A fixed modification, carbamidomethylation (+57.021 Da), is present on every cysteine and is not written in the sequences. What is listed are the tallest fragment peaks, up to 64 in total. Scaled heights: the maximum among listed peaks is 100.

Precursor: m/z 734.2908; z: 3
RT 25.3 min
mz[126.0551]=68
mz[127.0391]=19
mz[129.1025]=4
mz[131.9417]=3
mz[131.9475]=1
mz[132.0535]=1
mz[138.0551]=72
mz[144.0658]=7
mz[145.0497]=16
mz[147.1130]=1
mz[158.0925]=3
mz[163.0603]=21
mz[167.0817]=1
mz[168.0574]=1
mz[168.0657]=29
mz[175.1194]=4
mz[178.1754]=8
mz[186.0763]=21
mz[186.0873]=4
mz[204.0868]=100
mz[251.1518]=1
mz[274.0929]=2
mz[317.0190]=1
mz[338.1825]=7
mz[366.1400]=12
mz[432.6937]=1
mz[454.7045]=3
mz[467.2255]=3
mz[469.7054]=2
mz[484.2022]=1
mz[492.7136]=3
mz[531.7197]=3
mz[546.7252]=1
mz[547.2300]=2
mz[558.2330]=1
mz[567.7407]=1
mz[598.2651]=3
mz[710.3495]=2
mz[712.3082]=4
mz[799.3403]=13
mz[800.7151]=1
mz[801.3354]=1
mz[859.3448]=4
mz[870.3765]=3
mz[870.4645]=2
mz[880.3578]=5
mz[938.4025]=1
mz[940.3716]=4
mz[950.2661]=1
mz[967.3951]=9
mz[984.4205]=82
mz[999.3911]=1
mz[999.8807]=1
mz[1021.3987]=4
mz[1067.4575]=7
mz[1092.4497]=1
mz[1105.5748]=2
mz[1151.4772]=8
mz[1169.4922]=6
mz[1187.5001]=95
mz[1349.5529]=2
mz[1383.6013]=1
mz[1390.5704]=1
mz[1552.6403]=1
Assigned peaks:
m/z 138.06: HexNAc fragment
m/z 144.07: HexNAc fragment
m/z 158.09: a2
m/z 168.07: HexNAc-2H2O
m/z 175.12: y1
m/z 186.08: HexNAc-H2O
m/z 186.09: b2
m/z 204.09: HexNAc
m/z 338.18: y2
m/z 366.14: HexHexNAc
m/z 467.23: y3
m/z 492.71: Y0++
m/z 598.27: y4
m/z 712.31: y5
m/z 799.34: y6
m/z 870.38: y7
m/z 984.42: Y0
m/z 1187.50: Y1
m/z 1390.57: Y2
m/z 1552.64: Y3
Shortlist:
- N[Glycan:HexNAc2Hex5]ASNMEYR - probable
Modified residues: an N-glycan of composition HexNAc2Hex5 on N1; Chemical formula: C85H137N15O50S; Error: +6.6 ppm; Bond coverage: 7 of 7; Measured neutral mass: 2199.851 Da; Stretches of unproven order: none

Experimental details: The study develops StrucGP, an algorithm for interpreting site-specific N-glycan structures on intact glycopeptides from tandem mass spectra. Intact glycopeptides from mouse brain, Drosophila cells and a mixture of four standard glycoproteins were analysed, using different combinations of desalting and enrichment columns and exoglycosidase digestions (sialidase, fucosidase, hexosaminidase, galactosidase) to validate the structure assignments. The digestion used trypsin. Spectra were recorded on Orbitrap Fusion Lumos using HCD fragmentation.